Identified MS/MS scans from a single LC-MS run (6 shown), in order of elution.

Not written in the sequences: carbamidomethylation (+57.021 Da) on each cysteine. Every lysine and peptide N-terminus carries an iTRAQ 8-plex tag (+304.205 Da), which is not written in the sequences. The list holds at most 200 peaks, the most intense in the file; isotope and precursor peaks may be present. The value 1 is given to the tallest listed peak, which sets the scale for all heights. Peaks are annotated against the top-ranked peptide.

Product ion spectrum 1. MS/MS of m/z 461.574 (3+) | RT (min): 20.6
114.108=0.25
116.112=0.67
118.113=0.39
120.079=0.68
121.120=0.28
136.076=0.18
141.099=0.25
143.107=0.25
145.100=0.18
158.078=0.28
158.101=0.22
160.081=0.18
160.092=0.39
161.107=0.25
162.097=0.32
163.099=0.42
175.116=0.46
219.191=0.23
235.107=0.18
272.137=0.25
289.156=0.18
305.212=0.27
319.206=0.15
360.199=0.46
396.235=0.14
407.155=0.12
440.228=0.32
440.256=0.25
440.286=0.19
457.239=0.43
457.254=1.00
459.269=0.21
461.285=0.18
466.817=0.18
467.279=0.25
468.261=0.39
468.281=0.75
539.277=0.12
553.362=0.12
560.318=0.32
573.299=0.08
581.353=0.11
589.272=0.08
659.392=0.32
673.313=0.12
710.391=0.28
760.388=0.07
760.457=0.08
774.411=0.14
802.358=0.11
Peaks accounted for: 175.116 is y1; 289.156 is y2; 360.199 is y3; 457.254 is y4; 673.313 is y6; 802.358 is y7; 468.281 is b1; 581.353 is b2; 710.391 is b3; 272.137 is y2-NH3; 440.228 is y4-NH3; 440.286 is a1; 553.362 is a2; 136.076 is imm. Y; 114.108 is reporter; 116.112 is reporter; 118.113 is reporter; 121.120 is reporter
Sequence: YIETDPANR
Match probability: 98%
Formula: C53[13C]7H95N16[15N]O20
Share of listed intensity explained: 45%
Backbone bonds with an ion: 7 of 8
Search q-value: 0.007

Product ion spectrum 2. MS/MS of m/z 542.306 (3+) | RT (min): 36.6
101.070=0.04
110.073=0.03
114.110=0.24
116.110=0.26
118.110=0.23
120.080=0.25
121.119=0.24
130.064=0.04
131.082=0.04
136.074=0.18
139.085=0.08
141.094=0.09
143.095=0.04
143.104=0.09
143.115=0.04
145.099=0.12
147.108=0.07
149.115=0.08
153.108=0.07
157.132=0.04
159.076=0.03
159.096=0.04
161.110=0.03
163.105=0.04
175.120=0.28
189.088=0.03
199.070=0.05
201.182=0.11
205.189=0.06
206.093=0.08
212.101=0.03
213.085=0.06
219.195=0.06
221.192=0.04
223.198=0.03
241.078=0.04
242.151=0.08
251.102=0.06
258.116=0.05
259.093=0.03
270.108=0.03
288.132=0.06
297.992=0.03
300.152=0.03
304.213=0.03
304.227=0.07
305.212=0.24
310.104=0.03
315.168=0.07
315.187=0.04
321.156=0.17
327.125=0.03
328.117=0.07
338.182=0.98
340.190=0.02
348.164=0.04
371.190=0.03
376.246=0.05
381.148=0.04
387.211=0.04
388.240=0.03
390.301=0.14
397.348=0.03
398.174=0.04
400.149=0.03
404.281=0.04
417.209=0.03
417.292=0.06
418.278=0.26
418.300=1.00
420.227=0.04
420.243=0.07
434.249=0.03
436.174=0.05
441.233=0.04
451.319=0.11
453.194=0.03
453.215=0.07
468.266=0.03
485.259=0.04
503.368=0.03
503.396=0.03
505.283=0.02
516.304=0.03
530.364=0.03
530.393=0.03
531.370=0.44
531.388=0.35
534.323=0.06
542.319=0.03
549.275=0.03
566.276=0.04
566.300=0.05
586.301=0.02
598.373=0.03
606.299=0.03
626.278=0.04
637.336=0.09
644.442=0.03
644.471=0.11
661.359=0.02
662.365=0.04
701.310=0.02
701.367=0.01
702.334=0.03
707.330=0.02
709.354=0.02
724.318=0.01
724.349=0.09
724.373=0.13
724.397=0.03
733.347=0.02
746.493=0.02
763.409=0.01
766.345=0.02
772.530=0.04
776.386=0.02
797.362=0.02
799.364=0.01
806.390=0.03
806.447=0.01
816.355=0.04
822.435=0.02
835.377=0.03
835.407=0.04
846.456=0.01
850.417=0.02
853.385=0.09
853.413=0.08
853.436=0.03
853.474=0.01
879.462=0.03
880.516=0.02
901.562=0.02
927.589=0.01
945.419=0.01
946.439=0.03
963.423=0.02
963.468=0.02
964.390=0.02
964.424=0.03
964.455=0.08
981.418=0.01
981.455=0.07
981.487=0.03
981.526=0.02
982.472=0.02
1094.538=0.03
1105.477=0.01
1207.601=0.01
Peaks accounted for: 175.120 is y1; 338.182 is y2; 453.215 is y3; 566.300 is y4; 637.336 is y5; 724.373 is y6; 853.413 is y7; 981.455 is y8; 1094.538 is y9; 418.300 is b1; 531.388 is b2; 644.471 is b3; 772.530 is b4; 901.562 is b5; 321.156 is y2-NH3; 549.275 is y4-NH3; 707.330 is y6-NH3; 835.407 is y7-H2O; 963.468 is y8-H2O; 964.455 is y8-NH3; 390.301 is a1; 503.396 is a2; 542.319 is prec+++; 131.082 is internal-SA-CO; 159.076 is internal-SA; 242.151 is internal-IQ; 101.070 is imm. Q; 136.074 is imm. Y; 114.110 is reporter; 116.110 is reporter; 118.110 is reporter; 121.119 is reporter
Sequence: IIIQESALDYR
Match probability: 99%
Formula: C66[13C]7H121N18[15N]O22
Share of listed intensity explained: 48%
Backbone bonds with an ion: 10 of 10
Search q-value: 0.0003
Protein: Golgi apparatus protein 1 (GLG1, A0ABI7W0W0)

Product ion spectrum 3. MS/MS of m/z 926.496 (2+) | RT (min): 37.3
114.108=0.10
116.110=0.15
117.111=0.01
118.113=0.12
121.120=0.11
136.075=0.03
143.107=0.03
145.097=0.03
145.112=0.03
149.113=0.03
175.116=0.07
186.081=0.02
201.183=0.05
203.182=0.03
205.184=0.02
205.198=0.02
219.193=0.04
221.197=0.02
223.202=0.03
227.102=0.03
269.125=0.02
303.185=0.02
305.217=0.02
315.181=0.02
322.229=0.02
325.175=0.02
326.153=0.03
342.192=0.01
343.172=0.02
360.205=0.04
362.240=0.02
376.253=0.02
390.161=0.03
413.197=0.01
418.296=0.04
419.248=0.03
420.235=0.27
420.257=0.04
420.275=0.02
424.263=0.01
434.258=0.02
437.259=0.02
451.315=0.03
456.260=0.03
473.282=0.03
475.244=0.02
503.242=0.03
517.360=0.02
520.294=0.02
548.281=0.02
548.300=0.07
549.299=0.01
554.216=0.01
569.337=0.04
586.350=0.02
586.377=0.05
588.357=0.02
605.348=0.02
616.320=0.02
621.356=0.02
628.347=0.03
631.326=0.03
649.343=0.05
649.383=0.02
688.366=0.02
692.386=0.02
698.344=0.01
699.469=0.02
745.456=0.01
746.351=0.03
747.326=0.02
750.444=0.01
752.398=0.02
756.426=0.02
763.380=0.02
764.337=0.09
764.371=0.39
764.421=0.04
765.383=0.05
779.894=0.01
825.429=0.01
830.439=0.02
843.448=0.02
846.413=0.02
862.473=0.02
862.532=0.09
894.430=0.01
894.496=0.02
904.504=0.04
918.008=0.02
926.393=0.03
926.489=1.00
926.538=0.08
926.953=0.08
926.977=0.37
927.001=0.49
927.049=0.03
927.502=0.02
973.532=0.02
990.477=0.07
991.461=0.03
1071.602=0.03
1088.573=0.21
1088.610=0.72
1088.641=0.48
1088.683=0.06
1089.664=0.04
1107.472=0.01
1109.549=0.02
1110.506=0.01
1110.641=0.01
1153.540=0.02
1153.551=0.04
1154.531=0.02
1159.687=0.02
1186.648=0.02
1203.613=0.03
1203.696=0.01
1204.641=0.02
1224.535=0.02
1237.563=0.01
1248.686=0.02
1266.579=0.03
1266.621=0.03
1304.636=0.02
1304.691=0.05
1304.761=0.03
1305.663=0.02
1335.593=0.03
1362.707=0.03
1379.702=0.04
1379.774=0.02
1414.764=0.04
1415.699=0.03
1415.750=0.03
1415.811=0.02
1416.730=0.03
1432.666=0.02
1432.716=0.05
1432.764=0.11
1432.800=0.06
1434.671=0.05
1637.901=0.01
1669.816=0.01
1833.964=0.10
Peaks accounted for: 175.116 is y1; 360.205 is y3; 473.282 is y4; 586.377 is y5; 862.532 is y7; 1088.610 is y9; 1203.613 is y10; 1304.691 is y11; 1432.764 is y12; 420.235 is b1; 548.300 is b2; 649.343 is b3; 764.371 is b4; 990.477 is b6; 1153.551 is b7; 1266.621 is b8; 1379.702 is b9; 342.192 is y3-H2O; 343.172 is y3-NH3; 456.260 is y4-NH3; 569.337 is y5-NH3; 973.532 is y8-H2O; 1071.602 is y9-NH3; 1414.764 is y12-H2O; 1415.699 is y12-NH3; 631.326 is b3-H2O; 746.351 is b4-H2O; 621.356 is a3; 926.489 is prec++; 227.102 is internal-PE; 136.075 is imm. Y; 114.108 is reporter; 116.110 is reporter; 117.111 is reporter; 118.113 is reporter; 121.120 is reporter; 549.299 is b2 isotope
Sequence: DQTDPEYLLLGQR
Match probability: 99%
Formula: C74[13C]7H130N21[15N]O27
Share of listed intensity explained: 48%
Backbone bonds with an ion: 10 of 12
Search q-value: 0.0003
Protein: Spectrin beta chain (SPTB, A0ABI8ABE0)

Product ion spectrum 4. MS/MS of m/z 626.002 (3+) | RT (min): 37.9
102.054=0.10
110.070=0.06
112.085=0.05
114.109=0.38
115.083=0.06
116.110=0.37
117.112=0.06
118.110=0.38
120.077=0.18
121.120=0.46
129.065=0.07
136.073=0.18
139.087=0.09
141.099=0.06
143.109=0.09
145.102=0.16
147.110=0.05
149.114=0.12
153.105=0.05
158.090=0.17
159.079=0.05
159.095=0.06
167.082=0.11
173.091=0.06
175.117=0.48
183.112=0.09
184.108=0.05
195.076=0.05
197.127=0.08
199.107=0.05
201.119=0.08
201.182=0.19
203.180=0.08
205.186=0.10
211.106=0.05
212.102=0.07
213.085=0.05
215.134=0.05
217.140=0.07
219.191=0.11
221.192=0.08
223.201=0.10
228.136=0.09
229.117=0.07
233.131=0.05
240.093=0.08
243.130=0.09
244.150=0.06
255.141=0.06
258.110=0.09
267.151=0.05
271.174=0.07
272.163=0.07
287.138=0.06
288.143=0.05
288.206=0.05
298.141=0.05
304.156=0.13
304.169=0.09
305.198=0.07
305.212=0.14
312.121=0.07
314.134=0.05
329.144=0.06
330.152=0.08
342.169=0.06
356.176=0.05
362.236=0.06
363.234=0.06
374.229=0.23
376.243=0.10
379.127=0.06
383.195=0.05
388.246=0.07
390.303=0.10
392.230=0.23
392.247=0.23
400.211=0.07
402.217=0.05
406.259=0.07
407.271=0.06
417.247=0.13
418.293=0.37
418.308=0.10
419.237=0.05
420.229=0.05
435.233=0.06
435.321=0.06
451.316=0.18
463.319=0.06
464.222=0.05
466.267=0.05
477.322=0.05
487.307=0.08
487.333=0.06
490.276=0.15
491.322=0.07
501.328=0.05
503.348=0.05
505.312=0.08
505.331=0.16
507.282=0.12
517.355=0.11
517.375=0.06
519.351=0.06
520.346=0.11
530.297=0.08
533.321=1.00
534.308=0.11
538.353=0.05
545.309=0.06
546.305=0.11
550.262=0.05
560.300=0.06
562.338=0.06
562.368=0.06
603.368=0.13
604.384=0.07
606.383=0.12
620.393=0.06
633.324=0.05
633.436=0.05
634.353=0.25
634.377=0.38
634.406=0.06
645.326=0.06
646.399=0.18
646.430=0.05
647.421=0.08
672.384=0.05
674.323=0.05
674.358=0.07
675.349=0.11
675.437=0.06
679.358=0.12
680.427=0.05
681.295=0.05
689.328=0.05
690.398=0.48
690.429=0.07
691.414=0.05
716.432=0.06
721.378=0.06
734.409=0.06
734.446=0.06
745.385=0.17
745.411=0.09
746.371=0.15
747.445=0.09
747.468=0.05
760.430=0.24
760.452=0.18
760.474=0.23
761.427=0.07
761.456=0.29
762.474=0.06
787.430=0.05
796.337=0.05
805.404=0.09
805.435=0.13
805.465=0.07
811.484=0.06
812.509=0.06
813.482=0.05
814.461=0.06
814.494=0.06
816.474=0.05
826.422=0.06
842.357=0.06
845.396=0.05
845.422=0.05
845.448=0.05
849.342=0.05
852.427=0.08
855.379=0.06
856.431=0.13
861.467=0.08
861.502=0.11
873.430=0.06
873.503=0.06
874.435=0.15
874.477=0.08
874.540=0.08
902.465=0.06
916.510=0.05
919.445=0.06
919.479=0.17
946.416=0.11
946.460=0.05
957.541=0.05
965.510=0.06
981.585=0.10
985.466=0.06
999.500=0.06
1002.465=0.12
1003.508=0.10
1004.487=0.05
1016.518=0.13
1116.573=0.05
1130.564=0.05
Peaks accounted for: 175.117 is y1; 288.206 is y2; 490.276 is y4; 603.368 is y5; 690.398 is y6; 392.247 is b1; 505.331 is b2; 634.377 is b3; 747.445 is b4; 861.502 is b5; 158.090 is y1-NH3; 271.174 is y2-NH3; 402.217 is y3-NH3; 672.384 is y6-H2O; 787.430 is y7-NH3; 606.383 is a3; 102.054 is imm. E; 305.212 is whole tag; 114.109 is reporter; 116.110 is reporter; 117.112 is reporter; 118.110 is reporter; 121.120 is reporter
Sequence: SLELNPNNSIAMLR
Match probability: 99%
Formula: C73[13C]7H138N23[15N]O25S
Share of listed intensity explained: 23%
Backbone bonds with an ion: 10 of 13
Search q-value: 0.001
Protein: SGT1 homolog, MIS12 kinetochore complex assembly cochaperone (SUGT1, A0ABI7YR46)

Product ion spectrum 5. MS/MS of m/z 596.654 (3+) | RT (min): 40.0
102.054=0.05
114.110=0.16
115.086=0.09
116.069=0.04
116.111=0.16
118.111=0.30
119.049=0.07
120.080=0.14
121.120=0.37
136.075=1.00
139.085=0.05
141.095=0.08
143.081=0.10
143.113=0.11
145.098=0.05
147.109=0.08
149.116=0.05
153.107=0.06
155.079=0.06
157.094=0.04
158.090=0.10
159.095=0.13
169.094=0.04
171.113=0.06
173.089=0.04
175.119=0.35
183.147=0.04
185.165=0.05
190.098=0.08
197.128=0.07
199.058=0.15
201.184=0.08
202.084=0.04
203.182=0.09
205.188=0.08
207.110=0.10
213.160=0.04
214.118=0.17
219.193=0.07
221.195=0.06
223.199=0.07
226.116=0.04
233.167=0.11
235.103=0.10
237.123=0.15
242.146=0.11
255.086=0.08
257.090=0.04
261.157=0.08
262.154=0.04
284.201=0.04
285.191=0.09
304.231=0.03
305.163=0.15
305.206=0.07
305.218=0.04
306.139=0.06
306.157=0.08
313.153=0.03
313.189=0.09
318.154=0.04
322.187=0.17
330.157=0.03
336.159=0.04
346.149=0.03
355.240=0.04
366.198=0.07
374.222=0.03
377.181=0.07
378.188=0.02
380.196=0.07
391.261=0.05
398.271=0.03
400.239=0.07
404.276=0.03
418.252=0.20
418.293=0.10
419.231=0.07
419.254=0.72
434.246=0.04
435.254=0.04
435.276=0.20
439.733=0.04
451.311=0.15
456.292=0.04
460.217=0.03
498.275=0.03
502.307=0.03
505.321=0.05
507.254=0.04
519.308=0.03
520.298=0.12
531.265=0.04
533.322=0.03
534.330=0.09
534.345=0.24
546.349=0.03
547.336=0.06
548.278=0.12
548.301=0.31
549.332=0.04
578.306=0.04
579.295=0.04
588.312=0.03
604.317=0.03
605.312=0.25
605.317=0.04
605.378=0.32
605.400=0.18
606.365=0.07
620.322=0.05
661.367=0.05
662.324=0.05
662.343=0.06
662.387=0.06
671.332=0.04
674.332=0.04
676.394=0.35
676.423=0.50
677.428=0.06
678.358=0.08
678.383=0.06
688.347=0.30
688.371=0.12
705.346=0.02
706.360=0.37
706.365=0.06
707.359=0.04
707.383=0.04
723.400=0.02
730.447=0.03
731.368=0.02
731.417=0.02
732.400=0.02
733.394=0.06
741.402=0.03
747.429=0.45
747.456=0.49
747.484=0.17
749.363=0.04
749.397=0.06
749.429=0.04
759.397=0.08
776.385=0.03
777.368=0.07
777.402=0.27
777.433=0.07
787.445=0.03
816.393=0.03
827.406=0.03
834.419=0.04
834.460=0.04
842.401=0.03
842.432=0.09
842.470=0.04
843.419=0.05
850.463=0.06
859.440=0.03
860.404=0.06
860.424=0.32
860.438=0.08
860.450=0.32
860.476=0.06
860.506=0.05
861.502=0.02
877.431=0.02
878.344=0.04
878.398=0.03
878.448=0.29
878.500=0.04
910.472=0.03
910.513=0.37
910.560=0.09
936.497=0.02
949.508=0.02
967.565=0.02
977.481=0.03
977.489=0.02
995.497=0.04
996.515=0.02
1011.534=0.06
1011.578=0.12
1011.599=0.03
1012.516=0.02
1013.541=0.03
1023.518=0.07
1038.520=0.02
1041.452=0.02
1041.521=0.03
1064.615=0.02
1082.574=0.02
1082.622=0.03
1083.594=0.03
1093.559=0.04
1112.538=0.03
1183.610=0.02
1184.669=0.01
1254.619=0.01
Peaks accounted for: 175.119 is y1; 322.187 is y2; 435.276 is y3; 534.345 is y4; 605.378 is y5; 676.423 is y6; 747.456 is y7; 374.222 is y7++; 910.513 is y8; 1011.578 is y9; 419.254 is b1; 548.301 is b2; 605.312 is b3; 706.365 is b4; 777.402 is b5; 878.448 is b6; 1041.521 is b7; 1112.538 is b8; 1183.610 is b9; 1254.619 is b10; 158.090 is y1-NH3; 305.163 is y2-NH3; 418.252 is y3-NH3; 531.265 is b2-NH3; 688.347 is b4-H2O; 759.397 is b5-H2O; 860.438 is b6-H2O; 1023.518 is b7-H2O; 391.261 is a1; 520.298 is a2; 115.086 is internal-AA-CO; 143.081 is internal-AA; 171.113 is internal-AV; 185.165 is internal-VL-CO; 213.160 is internal-VL; 214.118 is internal-AAA; 261.157 is internal-LF; 313.189 is internal-AAAV; 377.181 is internal-YAAA; 102.054 is imm. E; 136.075 is imm. Y; 114.110 is reporter; 116.111 is reporter; 118.111 is reporter; 121.120 is reporter; 378.188 is internal-YAAA isotope; 677.428 is y6 isotope
Sequence: NEGTATYAAAVLFR
Match probability: 99%
Formula: C73[13C]7H126N21[15N]O24
Share of listed intensity explained: 48%
Backbone bonds with an ion: 13 of 13
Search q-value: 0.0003
Protein: Junction plakoglobin (JUP, A0ABI8A071)

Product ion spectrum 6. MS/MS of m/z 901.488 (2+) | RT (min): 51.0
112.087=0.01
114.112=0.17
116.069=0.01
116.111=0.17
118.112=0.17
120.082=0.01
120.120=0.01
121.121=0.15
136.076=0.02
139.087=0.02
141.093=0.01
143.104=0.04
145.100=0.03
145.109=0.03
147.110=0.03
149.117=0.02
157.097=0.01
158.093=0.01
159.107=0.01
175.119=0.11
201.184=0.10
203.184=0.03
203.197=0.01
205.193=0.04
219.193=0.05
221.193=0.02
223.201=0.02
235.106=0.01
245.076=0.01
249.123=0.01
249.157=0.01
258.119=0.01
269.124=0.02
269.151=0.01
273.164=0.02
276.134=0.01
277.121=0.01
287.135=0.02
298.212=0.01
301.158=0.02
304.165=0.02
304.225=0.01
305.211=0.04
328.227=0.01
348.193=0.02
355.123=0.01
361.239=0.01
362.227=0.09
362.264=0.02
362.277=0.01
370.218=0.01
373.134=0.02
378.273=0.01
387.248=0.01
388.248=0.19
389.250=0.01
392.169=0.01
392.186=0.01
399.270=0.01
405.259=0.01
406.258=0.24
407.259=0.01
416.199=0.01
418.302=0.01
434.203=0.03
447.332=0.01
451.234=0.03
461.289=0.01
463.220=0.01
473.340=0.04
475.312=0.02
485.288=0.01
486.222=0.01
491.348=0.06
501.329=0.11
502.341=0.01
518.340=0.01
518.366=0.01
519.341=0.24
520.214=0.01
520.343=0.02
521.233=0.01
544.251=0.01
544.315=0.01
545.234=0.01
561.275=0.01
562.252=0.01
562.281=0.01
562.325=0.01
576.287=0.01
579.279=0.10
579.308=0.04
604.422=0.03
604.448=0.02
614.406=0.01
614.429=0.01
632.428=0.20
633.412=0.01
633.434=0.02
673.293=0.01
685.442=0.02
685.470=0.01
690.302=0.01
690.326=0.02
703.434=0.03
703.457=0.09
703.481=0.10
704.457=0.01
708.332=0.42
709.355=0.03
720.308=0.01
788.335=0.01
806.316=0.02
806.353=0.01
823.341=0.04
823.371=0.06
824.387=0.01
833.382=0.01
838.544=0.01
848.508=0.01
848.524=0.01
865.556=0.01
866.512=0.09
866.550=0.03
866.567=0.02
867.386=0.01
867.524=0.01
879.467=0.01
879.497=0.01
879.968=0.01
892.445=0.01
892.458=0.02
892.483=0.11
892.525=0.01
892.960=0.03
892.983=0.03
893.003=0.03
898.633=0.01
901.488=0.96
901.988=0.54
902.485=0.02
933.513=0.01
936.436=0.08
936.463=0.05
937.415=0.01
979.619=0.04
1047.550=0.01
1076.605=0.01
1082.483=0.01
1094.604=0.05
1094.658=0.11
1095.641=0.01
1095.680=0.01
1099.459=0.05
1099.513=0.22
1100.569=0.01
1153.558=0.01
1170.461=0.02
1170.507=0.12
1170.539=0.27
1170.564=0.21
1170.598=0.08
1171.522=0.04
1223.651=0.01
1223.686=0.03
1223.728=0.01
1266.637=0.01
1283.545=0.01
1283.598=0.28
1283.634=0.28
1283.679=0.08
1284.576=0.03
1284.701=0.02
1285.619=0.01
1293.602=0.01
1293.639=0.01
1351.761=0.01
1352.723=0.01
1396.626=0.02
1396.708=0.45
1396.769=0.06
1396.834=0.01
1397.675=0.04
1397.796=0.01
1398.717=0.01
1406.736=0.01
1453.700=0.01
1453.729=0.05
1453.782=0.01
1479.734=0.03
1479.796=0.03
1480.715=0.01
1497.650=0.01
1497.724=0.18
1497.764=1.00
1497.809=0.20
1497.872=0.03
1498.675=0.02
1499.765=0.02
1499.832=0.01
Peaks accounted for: 175.119 is y1; 304.165 is y2; 451.234 is y3; 579.279 is y4; 708.332 is y5; 823.371 is y6; 936.436 is y7; 1099.513 is y8; 1170.539 is y9; 1283.634 is y10; 1396.708 is y11; 406.258 is b1; 519.341 is b2; 632.428 is b3; 703.457 is b4; 866.512 is b5; 979.619 is b6; 1094.658 is b7; 1223.686 is b8; 1351.761 is b9; 158.093 is y1-NH3; 287.135 is y2-NH3; 434.203 is y3-NH3; 561.275 is y4-H2O; 562.252 is y4-NH3; 690.326 is y5-H2O; 806.316 is y6-NH3; 1082.483 is y8-NH3; 501.329 is b2-H2O; 614.406 is b3-H2O; 685.442 is b4-H2O; 848.524 is b5-H2O; 378.273 is a1; 491.348 is a2; 604.422 is a3; 892.483 is prec-H2O++; 892.960 is prec-NH3++; 901.488 is prec++; 235.106 is internal-AY; 245.076 is internal-DE; 249.123 is internal-FE-CO; 276.134 is internal-QF; 277.121 is internal-FE; 298.212 is internal-IIA; 348.193 is internal-IAY; 355.123 is internal-DEQ-H2O; 373.134 is internal-DEQ; 392.186 is internal-YID; 463.220 is internal-AYID; 486.222 is internal-IDEQ; 112.087 is imm. R-NH3; 136.076 is imm. Y; 305.211 is whole tag; 114.112 is reporter; 116.111 is reporter; 118.112 is reporter; 120.120 is reporter; 121.121 is reporter; 407.259 is b1 isotope; 520.343 is b2 isotope; 633.434 is b3 isotope; 704.457 is b4 isotope; 892.983 is prec-H2O++ isotope; 901.988 is prec++ isotope; 902.485 is prec++ 2nd isotope
Sequence: TIIAYIDEQFER
Match probability: 99%
Formula: C75[13C]7H128N19[15N]O25
Share of listed intensity explained: 57%
Backbone bonds with an ion: 11 of 11
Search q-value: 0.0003
Protein: Septin (SEPTIN2, A0ABI7XG04)

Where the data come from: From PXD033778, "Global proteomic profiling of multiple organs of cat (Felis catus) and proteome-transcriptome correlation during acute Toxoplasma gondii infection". The sample was prepared from Felis catus. Sample details: time: 7 days post-infection. Enzyme: trypsin. Spectra were acquired on TripleTOF 5600.